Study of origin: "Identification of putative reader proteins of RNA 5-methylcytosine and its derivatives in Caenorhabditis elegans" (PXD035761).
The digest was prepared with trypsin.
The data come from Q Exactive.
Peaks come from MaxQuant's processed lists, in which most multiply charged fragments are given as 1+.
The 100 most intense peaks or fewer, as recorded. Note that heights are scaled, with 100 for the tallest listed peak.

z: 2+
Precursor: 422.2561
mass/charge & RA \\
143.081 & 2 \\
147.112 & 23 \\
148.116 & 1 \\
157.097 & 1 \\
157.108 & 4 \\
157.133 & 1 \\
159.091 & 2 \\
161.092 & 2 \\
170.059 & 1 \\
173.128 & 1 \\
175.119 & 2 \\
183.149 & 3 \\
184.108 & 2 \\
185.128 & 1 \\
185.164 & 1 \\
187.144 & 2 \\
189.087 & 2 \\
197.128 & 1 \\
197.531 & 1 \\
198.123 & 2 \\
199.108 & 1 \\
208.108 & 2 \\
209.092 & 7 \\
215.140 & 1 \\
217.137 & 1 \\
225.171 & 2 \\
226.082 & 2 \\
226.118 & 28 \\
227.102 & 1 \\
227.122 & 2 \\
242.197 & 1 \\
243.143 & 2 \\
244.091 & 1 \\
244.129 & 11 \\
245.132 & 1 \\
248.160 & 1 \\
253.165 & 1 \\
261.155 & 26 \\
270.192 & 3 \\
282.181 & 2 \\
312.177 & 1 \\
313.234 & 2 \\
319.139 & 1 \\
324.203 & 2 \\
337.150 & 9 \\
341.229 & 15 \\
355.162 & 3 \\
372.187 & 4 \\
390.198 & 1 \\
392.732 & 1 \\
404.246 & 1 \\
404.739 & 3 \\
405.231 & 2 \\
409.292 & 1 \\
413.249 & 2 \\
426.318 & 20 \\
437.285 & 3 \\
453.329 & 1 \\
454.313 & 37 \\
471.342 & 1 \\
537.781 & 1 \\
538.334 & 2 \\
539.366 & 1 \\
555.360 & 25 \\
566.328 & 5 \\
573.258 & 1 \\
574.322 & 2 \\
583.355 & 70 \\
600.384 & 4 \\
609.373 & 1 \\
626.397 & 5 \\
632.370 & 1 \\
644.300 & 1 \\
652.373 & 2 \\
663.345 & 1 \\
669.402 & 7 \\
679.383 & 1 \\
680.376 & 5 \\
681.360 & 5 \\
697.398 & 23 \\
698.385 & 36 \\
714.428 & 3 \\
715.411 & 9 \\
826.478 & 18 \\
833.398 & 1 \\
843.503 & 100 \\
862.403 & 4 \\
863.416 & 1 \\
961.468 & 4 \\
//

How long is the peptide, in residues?
7 residues.

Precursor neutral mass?
842.498 Da, calculated as (m/z − 1.00728) × 2.

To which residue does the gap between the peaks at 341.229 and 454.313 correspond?
Gap of 113.084 observed, consistent with residue mass 113.084 for leucine or isoleucine (L/I).

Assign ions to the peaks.
147.112 (y1); 148.116 (y1 iso1); 157.133 (internal IA-28); 185.128 (internal IA); 226.082 (internal EN-18); 242.197 (a2); 243.143 (y2-18); 244.091 (internal EN); 244.129 (y2-17); 245.132 (y2-17 iso1); 253.165 (b2-17); 261.155 (y2); 270.192 (b2); 313.234 (a3); 324.203 (b3-17); 341.229 (b3); 372.187 (y3-18); 390.198 (y3); 413.249 (p-18(2+)); 426.318 (a4); 437.285 (b4-17); 454.313 (b4); 555.360 (a5); 566.328 (b5-17); 574.322 (y5); 583.355 (b5); 669.402 (a6); 679.383 (b6-18); 680.376 (b6-17); 697.398 (b6); 843.503 (p)

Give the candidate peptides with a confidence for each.
RIAIENK
P(correct): 99%

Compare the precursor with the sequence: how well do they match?
Theoretical m/z 422.2560; mass error +0.3 ppm.

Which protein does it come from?
Lipoamide acyltransferase component of branched-chain alpha-keto acid dehydrogenase complex, mitochondrial (dbt-1, Q23571), residues 153 to 159.

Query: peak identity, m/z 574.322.
m/z 574.322, ion y5, the last 5 residues (AIENK), charge 1+.